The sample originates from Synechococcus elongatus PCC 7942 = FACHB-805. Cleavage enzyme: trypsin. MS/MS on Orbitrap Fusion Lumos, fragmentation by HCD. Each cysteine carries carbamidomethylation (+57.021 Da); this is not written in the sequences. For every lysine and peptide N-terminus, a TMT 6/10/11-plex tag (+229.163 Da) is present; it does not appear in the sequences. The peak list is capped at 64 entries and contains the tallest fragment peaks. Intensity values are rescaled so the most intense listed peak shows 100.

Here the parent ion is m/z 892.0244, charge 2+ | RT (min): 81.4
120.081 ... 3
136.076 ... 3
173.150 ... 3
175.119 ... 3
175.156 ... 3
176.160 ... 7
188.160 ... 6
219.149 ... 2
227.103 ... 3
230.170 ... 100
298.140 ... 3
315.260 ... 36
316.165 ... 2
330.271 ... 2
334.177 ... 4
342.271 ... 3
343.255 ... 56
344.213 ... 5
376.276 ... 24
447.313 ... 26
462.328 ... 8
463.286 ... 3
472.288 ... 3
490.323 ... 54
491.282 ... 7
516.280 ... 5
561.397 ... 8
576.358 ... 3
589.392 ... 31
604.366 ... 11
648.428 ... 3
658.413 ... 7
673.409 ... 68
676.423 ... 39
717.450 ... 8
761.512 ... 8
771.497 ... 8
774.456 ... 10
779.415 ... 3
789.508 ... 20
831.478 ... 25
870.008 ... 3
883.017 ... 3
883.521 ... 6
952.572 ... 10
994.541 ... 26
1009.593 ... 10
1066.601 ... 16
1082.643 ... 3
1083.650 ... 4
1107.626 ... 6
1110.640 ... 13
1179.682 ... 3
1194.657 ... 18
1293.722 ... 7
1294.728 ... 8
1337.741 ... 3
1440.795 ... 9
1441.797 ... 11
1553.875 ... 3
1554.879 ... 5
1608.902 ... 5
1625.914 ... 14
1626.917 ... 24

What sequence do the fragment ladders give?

Converting the precursor at m/z 892.0244 (2+) to neutral mass gives 1782.034 Da.

y ladder from the C-terminus, baseline water + proton = 19.018:
y1 376.276: +357.258 = K(+229.16)
y2 447.313: +71.037 = A
y3 576.358: +129.045 = E
y4 673.409: +97.051 = P
y5 774.456: +101.047 = T
y6 831.478: +57.022 = G
y7 994.541: +163.063 = Y
y8 1107.626: +113.085 = L/I
y9 1194.657: +87.031 = S
y10 1293.722: +99.065 = V
y11 1440.795: +147.073 = F
Step from the final y ion to the whole peptide (MH+): 342.25 = L/I with the terminal +229.16

With a proton (1.007) as the starting point, the b ladder from the N-terminus reads:
b1 343.255: +342.248 = L/I with the terminal +229.16
b2 490.323: +147.068 = F
b3 589.392: +99.069 = V
b4 676.423: +87.031 = S
b5 789.508: +113.085 = L/I
b6 952.572: +163.064 = Y
b7 1009.593: +57.021 = G
b8 1110.640: +101.047 = T

The matched sequence, IFVSIYGTPEAK, has a theoretical mass of 1782.033 Da. The masses do not tell L from I, so that choice is not read from the ladders.

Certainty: 99%
Peak assignments: y1 = 376.276, y2 = 447.313, y3 = 576.358, y4 = 673.409, y5 = 774.456, y6 = 831.478, y7 = 994.541, y8 = 1107.626, y9 = 1194.657, y10 = 1293.722, y11 = 1440.795, b1 = 343.255, b2 = 490.323, b3 = 589.392, b4 = 676.423, b5 = 789.508, b6 = 952.572, b7 = 1009.593, b8 = 1110.640, b4-H2O = 658.413, b5-H2O = 771.497, a1 = 315.260, a2 = 462.328, a3 = 561.397, a4 = 648.428, a5 = 761.512, a8 = 1082.643, precursor-H2O 2+ = 883.017, internal PE = 227.103, internal PEA = 298.140, internal FVS-H2O = 316.165, internal FVS = 334.177, immonium F = 120.081, immonium Y = 136.076, whole tag = 230.170, precursor-H2O 2+ iso1 = 883.521, a8 iso1 = 1083.650, y10 iso1 = 1294.728, y11 iso1 = 1441.797
Looks chimeric with: NFLLPQGLAQPVTR [z=2] - y1 = 175.119, y4 = 472.288, b2 = 491.282, b3 = 604.366, b4 = 717.450, y10 = 1066.601, y11 = 1179.682